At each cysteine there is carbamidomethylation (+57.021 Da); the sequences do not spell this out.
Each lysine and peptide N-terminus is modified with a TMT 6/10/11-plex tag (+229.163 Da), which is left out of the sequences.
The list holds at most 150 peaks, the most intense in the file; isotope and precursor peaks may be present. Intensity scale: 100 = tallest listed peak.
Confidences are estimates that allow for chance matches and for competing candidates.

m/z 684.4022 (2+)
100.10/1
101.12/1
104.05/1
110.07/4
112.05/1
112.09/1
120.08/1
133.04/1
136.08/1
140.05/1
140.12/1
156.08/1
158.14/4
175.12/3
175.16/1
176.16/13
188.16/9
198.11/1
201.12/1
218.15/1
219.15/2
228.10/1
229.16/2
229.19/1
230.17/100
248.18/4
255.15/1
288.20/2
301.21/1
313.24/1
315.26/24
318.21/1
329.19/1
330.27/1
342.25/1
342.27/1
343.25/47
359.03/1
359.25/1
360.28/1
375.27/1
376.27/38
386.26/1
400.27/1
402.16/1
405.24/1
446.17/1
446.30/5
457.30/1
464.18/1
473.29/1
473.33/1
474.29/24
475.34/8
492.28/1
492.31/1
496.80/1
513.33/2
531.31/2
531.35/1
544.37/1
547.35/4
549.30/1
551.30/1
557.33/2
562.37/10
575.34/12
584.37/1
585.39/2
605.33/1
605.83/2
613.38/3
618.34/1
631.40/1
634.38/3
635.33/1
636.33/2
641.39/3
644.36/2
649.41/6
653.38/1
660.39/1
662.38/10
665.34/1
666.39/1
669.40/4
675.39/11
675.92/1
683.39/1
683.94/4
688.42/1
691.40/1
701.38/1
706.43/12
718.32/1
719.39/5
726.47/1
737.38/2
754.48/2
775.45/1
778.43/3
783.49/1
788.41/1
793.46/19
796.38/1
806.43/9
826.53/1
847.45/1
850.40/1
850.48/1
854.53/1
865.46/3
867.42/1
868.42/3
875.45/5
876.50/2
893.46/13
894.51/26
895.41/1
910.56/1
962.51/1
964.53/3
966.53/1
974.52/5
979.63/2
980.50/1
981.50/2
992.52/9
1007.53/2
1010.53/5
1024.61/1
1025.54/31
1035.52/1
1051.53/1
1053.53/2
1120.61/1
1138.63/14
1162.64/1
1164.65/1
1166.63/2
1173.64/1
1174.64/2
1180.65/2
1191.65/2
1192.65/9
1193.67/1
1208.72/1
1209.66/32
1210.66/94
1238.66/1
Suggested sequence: LMTSGSSVK [0.99]
Modified residues: only the fixed ones
Chemical formula: C53[13C]8H108N12[15N]2O18S
Calculated monoisotopic mass: 1366.7896 Da
Error: +0.2 ppm
Intensity explained: 61%
Bonds covered: 8 of 8
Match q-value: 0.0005
Precursor neutral mass: 1366.790 Da
Identified fragments:
376.27	y1
475.34	y2
562.37	y3
649.41	y4
706.43	y5
793.46	y6
894.51	y7
1025.54	y8
343.25	b1
474.29	b2
575.34	b3
662.38	b4
719.39	b5
806.43	b6
893.46	b7
992.52	b8
359.25	y1-NH3
544.37	y3-H2O
631.40	y4-H2O
688.42	y5-H2O
775.45	y6-H2O
876.50	y7-H2O
1007.53	y8-H2O
557.33	b3-H2O
644.36	b4-H2O
701.38	b5-H2O
788.41	b6-H2O
875.45	b7-H2O
974.52	b8-H2O
315.26	a1
446.30	a2
547.35	a3
634.38	a4
691.40	a5
778.43	a6
865.46	a7
964.53	a8
675.39	precursor-H2O++
104.05	M immonium
230.17	whole tag

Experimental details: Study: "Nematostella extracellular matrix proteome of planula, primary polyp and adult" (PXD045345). Sample organism: Nematostella vectensis. The sample: material: decellularized mesoglea (extracellular matrix). The digesting enzyme was trypsin. The peptides were measured on Q Exactive.